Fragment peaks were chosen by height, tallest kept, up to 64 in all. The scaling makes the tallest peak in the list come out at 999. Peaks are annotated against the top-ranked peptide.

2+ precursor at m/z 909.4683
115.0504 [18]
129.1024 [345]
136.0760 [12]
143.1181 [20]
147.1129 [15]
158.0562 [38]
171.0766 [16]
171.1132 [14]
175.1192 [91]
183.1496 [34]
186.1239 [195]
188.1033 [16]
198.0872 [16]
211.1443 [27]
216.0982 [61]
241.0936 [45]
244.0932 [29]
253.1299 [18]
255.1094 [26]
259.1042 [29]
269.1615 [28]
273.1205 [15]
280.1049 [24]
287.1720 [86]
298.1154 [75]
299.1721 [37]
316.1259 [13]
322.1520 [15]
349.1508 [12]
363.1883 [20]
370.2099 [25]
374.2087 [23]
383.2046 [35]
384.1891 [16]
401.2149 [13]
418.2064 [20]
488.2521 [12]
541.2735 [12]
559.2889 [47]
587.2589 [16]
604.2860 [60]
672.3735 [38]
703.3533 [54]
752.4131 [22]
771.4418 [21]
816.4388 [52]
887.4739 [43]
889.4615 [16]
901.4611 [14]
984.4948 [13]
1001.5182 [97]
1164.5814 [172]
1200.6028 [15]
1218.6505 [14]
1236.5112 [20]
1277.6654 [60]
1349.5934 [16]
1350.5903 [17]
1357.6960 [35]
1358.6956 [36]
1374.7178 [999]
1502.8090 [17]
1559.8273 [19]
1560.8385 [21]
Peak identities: nothing assigned
Best candidate: no reliable match
Observed mass: 1816.922 Da

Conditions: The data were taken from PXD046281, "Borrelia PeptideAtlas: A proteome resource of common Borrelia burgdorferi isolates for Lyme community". Organism: Borreliella burgdorferi. The sample: run type: fraction series; strain: B31-5A4; extract: total proteome, high pH reversed-phase fractionation; fraction: fraction 8.